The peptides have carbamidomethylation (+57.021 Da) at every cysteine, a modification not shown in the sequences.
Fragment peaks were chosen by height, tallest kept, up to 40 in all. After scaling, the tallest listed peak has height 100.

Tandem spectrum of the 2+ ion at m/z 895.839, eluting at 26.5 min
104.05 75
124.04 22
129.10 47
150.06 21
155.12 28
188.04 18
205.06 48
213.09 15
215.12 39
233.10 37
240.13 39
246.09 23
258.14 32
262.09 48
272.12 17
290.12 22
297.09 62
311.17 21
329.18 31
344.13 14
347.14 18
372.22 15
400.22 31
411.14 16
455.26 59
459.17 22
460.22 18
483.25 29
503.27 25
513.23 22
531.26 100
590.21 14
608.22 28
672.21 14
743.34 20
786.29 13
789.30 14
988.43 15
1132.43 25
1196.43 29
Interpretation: KEAAMPDMGGMGGM[Oxidation]GGM[Oxidation]M
Certainty: weak, 55%
Alternative assignments: KEAAMPDMGGM[Oxidation]GGMGGM[Oxidation]M - very weak, 25%; KEAAMPDMGGMGGM[Oxidation]GGMM[Oxidation] - very weak, 10%
The site of the modification is ambiguous.
Protein: Chaperonin GroEL (groL, A0ABD4KMS5); Location: 527-544; Organism: Vibrio anguillarum; Precursor neutral mass: 1789.663 Da
Ion assignments (top candidate):
104.05 75 immonium M
124.04 22 unknown
129.10 47 unknown
150.06 21 y1
155.12 28 unknown
188.04 18 unknown
205.06 48 int. GM[Oxidation]
213.09 15 int. PD
215.12 39 unknown
233.10 37 y2-CH4SO
240.13 39 b2-H2O
246.09 23 int. MGG
258.14 32 b2
262.09 48 int. GGM[Oxidation]
272.12 17 int. EAA
290.12 22 y3-CH4SO
297.09 62 y2
311.17 21 b3-H2O
329.18 31 b3
344.13 14 int. MPD
347.14 18 y4-CH4SO
372.22 15 a4
400.22 31 b4
411.14 16 y4
455.26 59 unknown
459.17 22 unknown
460.22 18 unknown
483.25 29 unknown
503.27 25 a5
513.23 22 unknown
531.26 100 b5
590.21 14 unknown
608.22 28 unknown
672.21 14 y7
743.34 20 b7
786.29 13 unknown
789.30 14 unknown
988.43 15 b10
1132.43 25 unknown
1196.43 29 unknown

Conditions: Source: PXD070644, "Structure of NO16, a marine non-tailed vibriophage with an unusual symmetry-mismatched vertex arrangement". The study covers Vibrio anguillarum and Elsinorevirus NO16. Digestion of the proteins employed trypsin. The spectra come from Orbitrap Exploris 240, and fragmentation was by HCD.